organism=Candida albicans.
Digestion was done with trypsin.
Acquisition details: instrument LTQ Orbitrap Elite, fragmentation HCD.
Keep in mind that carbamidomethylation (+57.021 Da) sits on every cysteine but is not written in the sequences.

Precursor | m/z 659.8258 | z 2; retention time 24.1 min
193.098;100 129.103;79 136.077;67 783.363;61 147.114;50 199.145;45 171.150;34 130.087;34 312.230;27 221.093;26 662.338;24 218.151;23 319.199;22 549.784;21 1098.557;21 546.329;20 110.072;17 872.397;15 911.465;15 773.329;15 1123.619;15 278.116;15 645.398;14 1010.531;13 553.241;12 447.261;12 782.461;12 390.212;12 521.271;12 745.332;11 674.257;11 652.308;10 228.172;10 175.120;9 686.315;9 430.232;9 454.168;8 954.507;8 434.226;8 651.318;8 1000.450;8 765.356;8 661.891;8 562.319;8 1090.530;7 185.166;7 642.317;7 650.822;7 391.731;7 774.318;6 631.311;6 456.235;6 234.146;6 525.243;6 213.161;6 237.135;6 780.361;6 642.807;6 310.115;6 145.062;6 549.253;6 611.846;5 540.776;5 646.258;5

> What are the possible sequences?
GYGSGDHVVQTAK
P(correct): 99%

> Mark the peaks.
110.072 -> immonium H | 129.103 -> y1-18 | 130.087 -> y1-17 | 136.077 -> immonium Y | 145.062 -> int. GS | 147.114 -> y1 | 171.150 -> int. VV-28 | 193.098 -> a2 | 199.145 -> int. VV | 218.151 -> y2 | 221.093 -> b2 | 237.135 -> int. HV | 278.116 -> b3 | 310.115 -> int. GDH | 319.199 -> y3 | 391.731 -> y7(2+) | 430.232 -> y4-17 | 447.261 -> y4 | 521.271 -> y10(2+) | 540.776 -> y11-18(2+) | 546.329 -> y5 | 549.784 -> y11(2+) | 631.311 -> y12(2+) | 645.398 -> y6 | 646.258 -> a7 | 650.822 -> parent-18(2+) | 651.318 -> parent-17(2+) | 674.257 -> b7 | 745.332 -> a8 | 773.329 -> b8 | 782.461 -> y7 | 872.397 -> b9 | 954.507 -> y9 | 1000.450 -> b10 | 1098.557 -> y11